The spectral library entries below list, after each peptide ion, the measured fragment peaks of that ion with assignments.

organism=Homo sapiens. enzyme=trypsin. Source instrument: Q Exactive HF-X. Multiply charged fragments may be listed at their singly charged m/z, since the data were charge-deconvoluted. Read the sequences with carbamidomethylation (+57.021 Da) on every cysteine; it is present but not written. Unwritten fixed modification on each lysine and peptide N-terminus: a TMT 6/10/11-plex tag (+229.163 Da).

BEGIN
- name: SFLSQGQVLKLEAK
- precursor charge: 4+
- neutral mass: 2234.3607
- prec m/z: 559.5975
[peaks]
1159.782; 1.000 [y6]
464.271; 0.940 [b2]
230.170; 0.894 [cleaved tag]
577.355; 0.794 [b3]
1258.850; 0.679 [y7]
1046.698; 0.580 [y5]
447.313; 0.542 [y2]
1675.873; 0.438
376.276; 0.438 [y1]
646.376; 0.404 [b4-H2O]
1443.931; 0.390 [y9]
664.387; 0.362 [b4]
1117.657; 0.295
1117.737; 0.277
576.356; 0.270 [y3]
110.071; 0.256
120.081; 0.254 [immonium F]
689.440; 0.247 [y4]
849.467; 0.214 [b6]
471.350; 0.208 [int. LK]
101.071; 0.204 [immonium Q]
186.087; 0.196 [int. QG]
1003.659; 0.175
386.260; 0.170
977.525; 0.159 [b7]
317.202; 0.153 [b1]
1386.908; 0.144 [y8]
485.329; 0.140
549.360; 0.125 [a3]
792.447; 0.123 [b5]
436.276; 0.119 [a2]
1102.726; 0.118
175.119; 0.118
248.181; 0.116
136.076; 0.113
663.404; 0.108
1562.957; 0.099
570.418; 0.099 [int. VLK]
1426.904; 0.097 [y9-NH3]
774.435; 0.097 [b5-H2O]
213.409; 0.096
361.187; 0.096
1421.845; 0.090
414.292; 0.083
442.323; 0.078
216.098; 0.077 [int. SQ]
831.455; 0.074 [b6-H2O]
308.161; 0.074
499.344; 0.074
2234.712; 0.071
343.254; 0.071
273.120; 0.069 [int. SQG]
1369.879; 0.069 [y8-NH3]
297.119; 0.067
102.055; 0.067 [immonium E]
890.572; 0.066
169.061; 0.065
183.113; 0.063
313.244; 0.062
764.452; 0.058 [a5]
1517.914; 0.055
214.119; 0.052
330.270; 0.052
1287.808; 0.050
END
Match confidence: 0.99

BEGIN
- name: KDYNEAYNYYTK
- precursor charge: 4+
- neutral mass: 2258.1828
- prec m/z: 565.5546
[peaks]
136.076; 1.000 [immonium Y]
110.071; 0.828
2261.276; 0.811
1179.642; 0.772 [b6]
495.287; 0.722
1108.605; 0.674 [b5]
213.540; 0.637
230.170; 0.617 [cleaved tag]
1696.057; 0.506
477.324; 0.476 [y2]
136.062; 0.387
1457.751; 0.384
376.275; 0.295 [y1]
288.203; 0.279
1343.704; 0.253
152.056; 0.238
175.090; 0.203
1237.758; 0.202
175.119; 0.192
979.561; 0.183 [b4]
640.387; 0.180 [y3]
537.807; 0.169
592.339; 0.162
467.292; 0.155
538.329; 0.149
1080.608; 0.145 [a5]
424.250; 0.132
386.260; 0.129
843.476; 0.122
112.050; 0.117
523.808; 0.113
363.681; 0.097
550.852; 0.095
455.319; 0.093
1146.632; 0.092
1315.715; 0.091
498.538; 0.090
324.155; 0.088
554.387; 0.086
696.400; 0.080
351.730; 0.079 [b2++]
589.019; 0.078
431.289; 0.077
199.108; 0.076
576.329; 0.075
719.745; 0.075
335.170; 0.074
312.048; 0.073
115.086; 0.072
230.096; 0.070
502.234; 0.070
133.043; 0.068
406.201; 0.067
780.484; 0.066
974.545; 0.064
417.249; 0.062
606.337; 0.062
119.049; 0.060
217.133; 0.059
169.134; 0.059
485.327; 0.059
120.081; 0.058
494.310; 0.057
2308.338; 0.057
END
Match confidence: 0.99

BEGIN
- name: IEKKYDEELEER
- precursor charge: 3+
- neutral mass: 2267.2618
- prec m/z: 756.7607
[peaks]
2268.268; 1.000 [parent]
2112.145; 0.547
230.170; 0.166 [cleaved tag]
175.119; 0.134 [y1]
1464.903; 0.130 [b6]
304.161; 0.123 [y2]
2094.125; 0.097
1965.112; 0.085 [b10]
2250.248; 0.082
1187.657; 0.080
804.373; 0.062 [y6]
1722.987; 0.058 [b8]
157.133; 0.053
376.276; 0.050
1308.777; 0.041
156.123; 0.040
110.071; 0.036
1055.577; 0.031
1512.715; 0.031
2039.095; 0.030
725.368; 0.028
1956.010; 0.027
504.334; 0.026
704.723; 0.025
1956.025; 0.025
918.543; 0.024 [b9++]
675.859; 0.023
136.075; 0.023 [immonium Y]
546.286; 0.023 [y4]
1926.023; 0.022 [y11]
358.229; 0.020
617.419; 0.020
1796.980; 0.019 [y10]
158.092; 0.019 [y1-NH3]
185.092; 0.019
737.081; 0.018
2052.111; 0.018
675.328; 0.017 [y5]
359.212; 0.017
315.259; 0.017 [a1]
173.149; 0.017
175.156; 0.017
2204.192; 0.016
955.449; 0.016
343.254; 0.015 [b1]
1808.984; 0.015
248.180; 0.014
473.329; 0.014
655.710; 0.013
138.055; 0.013
472.297; 0.012 [b2]
329.235; 0.012
116.070; 0.012
186.153; 0.012
575.000; 0.012
579.911; 0.011
718.010; 0.011
1593.948; 0.011 [b7]
821.433; 0.011
112.087; 0.010 [immonium R-NH3]
115.086; 0.010
113.071; 0.010
724.903; 0.010
END
Match confidence: 0.99